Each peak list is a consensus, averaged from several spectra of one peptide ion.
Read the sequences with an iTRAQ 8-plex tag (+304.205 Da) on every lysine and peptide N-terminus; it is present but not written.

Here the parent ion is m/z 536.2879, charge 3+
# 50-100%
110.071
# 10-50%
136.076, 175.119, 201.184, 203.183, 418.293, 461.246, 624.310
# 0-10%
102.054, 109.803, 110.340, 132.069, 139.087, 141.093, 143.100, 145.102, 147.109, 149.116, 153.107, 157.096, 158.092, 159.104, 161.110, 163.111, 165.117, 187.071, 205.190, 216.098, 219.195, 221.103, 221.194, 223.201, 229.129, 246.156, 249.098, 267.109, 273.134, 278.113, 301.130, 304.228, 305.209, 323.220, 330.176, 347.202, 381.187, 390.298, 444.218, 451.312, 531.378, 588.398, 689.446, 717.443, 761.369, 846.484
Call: ILGEEHYNTAR
Match confidence: very high, 99%
Monoisotopic mass: 1605.8418 Da
Cleavages seen: 10 of 10
Order taken from the database: none
Peak annotations:
immonium E	102.054
immonium H	110.071
immonium Y	136.076
y1-NH3	158.092
y1	175.119
internal GE	187.071
internal NT	216.098
y2-NH3	229.129
y2	246.156
internal EH-H2O	249.098
internal EH	267.109
internal HY-CO	273.134
internal YN	278.113
internal HY	301.130
tag ion	305.209
y3-NH3	330.176
y3	347.202
y6^2+	381.187
a1	390.298
b1	418.293
y4-NH3	444.218
y4	461.246
b2	531.378
b3	588.398
y5	624.310
a4	689.446
b4	717.443
y6	761.369
b5	846.484

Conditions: The sample is from Arabidopsis thaliana. MS2 fragmentation method: HCD.